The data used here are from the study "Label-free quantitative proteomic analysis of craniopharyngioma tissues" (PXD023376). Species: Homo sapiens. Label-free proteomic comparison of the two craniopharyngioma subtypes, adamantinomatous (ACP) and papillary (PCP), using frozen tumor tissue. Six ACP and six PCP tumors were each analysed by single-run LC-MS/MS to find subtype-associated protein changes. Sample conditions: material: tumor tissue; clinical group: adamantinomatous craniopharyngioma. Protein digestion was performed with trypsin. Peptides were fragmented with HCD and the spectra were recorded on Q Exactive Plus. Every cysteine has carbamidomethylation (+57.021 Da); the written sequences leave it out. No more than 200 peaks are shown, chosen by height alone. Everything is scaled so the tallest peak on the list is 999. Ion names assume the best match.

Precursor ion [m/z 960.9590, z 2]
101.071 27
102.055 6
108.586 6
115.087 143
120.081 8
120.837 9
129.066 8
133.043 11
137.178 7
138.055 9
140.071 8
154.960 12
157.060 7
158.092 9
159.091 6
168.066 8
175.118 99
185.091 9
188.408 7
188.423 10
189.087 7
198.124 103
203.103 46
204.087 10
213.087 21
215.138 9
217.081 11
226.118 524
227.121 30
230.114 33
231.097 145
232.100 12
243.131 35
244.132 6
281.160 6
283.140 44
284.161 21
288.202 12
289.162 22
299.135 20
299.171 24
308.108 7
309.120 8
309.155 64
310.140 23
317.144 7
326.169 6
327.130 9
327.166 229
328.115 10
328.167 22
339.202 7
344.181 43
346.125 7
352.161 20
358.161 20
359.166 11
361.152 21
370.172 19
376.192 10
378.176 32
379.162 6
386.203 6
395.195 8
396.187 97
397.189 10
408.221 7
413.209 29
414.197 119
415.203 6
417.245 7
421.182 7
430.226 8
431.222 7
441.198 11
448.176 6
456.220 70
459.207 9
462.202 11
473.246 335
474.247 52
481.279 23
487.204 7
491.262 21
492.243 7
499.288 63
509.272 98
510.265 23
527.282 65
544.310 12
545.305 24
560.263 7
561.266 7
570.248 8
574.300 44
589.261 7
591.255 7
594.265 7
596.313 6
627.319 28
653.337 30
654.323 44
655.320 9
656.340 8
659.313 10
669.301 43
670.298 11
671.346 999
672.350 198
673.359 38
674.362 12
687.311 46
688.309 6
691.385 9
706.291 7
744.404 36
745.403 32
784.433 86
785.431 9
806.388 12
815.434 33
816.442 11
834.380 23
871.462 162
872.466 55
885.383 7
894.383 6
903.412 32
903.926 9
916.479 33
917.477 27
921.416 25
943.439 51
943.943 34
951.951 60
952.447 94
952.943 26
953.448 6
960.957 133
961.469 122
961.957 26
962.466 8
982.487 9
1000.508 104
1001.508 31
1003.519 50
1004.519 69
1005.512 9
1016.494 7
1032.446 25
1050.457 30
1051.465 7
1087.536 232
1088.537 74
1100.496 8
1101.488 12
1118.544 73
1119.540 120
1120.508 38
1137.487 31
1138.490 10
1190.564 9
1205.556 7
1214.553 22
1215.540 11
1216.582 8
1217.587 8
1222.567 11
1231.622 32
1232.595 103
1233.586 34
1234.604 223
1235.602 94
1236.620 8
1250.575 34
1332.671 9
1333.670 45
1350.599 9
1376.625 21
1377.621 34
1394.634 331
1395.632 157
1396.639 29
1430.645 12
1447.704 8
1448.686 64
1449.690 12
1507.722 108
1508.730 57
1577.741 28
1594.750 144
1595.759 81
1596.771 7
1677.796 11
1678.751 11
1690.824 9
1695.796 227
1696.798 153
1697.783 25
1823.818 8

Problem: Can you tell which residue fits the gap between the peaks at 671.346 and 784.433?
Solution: The separation is 113.087, consistent with leucine or isoleucine (L/I) at residue mass 113.084.

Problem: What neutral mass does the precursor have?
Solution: 1919.903 Da [(m/z − 1.00728) × 2].

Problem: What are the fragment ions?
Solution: 175.12 y1; 289.16 y2; 376.19 y3; 473.25 y4; 671.35 y6; 784.43 y7; 871.46 y8; 1000.51 y9; 1087.54 y10; 1234.60 y11; 1394.63 y12; 1507.72 y13; 1594.75 y14; 1695.80 y15; 226.12 b2; 327.17 b3; 414.20 b4; 527.28 b5; 687.31 b6; 834.38 b7; 921.42 b8; 1050.46 b9; 1137.49 b10; 1250.58 b11; 158.09 y1-NH3; 456.22 y4-NH3; 653.34 y6-H2O; 654.32 y6-NH3; 982.49 y9-H2O; 492.24 y9-NH3^2; 1217.59 y11-NH3; 1376.63 y12-H2O; 1377.62 y12-NH3; 1677.80 y15-H2O; 903.93 y16-NH3^2; 309.16 b3-H2O; 310.14 b3-NH3; 396.19 b4-H2O; 509.27 b5-H2O; 669.30 b6-H2O; 1032.45 b9-H2O; 198.12 a2; 299.17 a3; 386.20 a4; 499.29 a5; 659.31 a6; 806.39 a7; 951.95 p-H2O^2; 952.45 p-NH3^2; 960.96 p^2; 185.09 int(PS); 189.09 int(TS); 217.08 int(SE); 230.11 int(QT); 299.14 int(PSN); 308.11 int(CF); 317.14 int(QTS); 361.15 int(SLC); 430.23 int(QTSL); 462.20 int(TSLC); 101.07 imm. Q; 102.06 imm. E; 120.08 imm. F; 133.04 imm. C(cam); 227.12 b2 isotope; 328.17 b3 isotope; 397.19 b4-H2O isotope; 415.20 b4 isotope; 474.25 y4 isotope; 672.35 y6 isotope; 688.31 b6 isotope; 785.43 y7 isotope; 872.47 y8 isotope; 952.94 p-NH3^2 isotope; 953.45 p-NH3^2 2nd isotope; 1001.51 y9 isotope; 1051.47 b9 isotope; 1088.54 y10 isotope; 1138.49 b10 isotope; 1235.60 y11 isotope; 1395.63 y12 isotope; 1396.64 y12 2nd isotope; 1508.73 y13 isotope; 1595.76 y14 isotope; 1596.77 y14 2nd isotope; 1696.80 y15 isotope

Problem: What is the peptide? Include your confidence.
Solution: PQTSLCFSESIPTPSNR
Certainty: confident

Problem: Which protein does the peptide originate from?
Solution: Somatotropin (GH1, P01241), residues 74 to 90; number of other genes with the same peptide: 1.

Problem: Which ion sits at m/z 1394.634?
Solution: The peak at m/z 1394.634 belongs to y12, i.e. the last 12 residues (CFSESIPTPSNR), charge 1+.

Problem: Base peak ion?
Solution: m/z 671.346 = y6; the last 6 residues (PTPSNR), charge 1+.

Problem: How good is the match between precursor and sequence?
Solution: The calculated value is m/z 960.9596, and the resulting error is -0.7 ppm.